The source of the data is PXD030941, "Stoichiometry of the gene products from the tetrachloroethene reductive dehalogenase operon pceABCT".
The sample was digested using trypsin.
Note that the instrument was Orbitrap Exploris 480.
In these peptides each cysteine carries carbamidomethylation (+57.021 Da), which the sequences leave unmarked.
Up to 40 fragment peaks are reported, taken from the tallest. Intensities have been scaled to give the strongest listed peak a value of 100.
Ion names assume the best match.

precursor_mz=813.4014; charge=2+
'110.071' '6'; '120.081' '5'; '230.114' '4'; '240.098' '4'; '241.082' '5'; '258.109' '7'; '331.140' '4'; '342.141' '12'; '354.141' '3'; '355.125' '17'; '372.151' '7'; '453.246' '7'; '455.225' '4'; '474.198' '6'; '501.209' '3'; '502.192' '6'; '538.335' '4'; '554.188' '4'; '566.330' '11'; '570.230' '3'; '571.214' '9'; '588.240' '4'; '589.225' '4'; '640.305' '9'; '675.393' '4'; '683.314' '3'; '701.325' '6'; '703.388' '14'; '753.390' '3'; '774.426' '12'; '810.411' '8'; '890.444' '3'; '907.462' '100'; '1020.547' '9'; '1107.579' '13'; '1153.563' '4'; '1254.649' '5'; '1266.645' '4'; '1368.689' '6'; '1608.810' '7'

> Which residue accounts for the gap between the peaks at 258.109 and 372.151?
Gap: 114.042 | Match: asparagine (N) | Residue mass: 114.043

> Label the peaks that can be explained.
342.141: y3 +HAD
455.225: y4 +I
640.305: y6 +GQ
753.390: y7 +L
810.411: y8 +G
907.462: y9 +P
1020.547: y10 +L
1107.579: y11 +S
1254.649: y12 +F
1368.689: y13 +N
258.109: b2 +QE
372.151: b3 +N
890.444: y9-NH3
240.098: b2-H2O
241.082: b2-NH3
354.141: b3-H2O
355.125: b3-NH3
501.209: b4-H2O
502.192: b4-NH3
588.240: b5-H2O
589.225: b5-NH3
701.325: b6-H2O
1153.563: b11-H2O
1266.645: b12-H2O
230.114: a2
453.246: internal-PGLGQ
566.330: internal-PGLGQI
110.071: imm H
120.081: imm F

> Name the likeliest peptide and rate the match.
* QENFSLPGLGQIHAD: high

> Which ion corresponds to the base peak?
Ion y9 is the peak at m/z 907.462: the last 9 residues (PGLGQIHAD), charge 1+.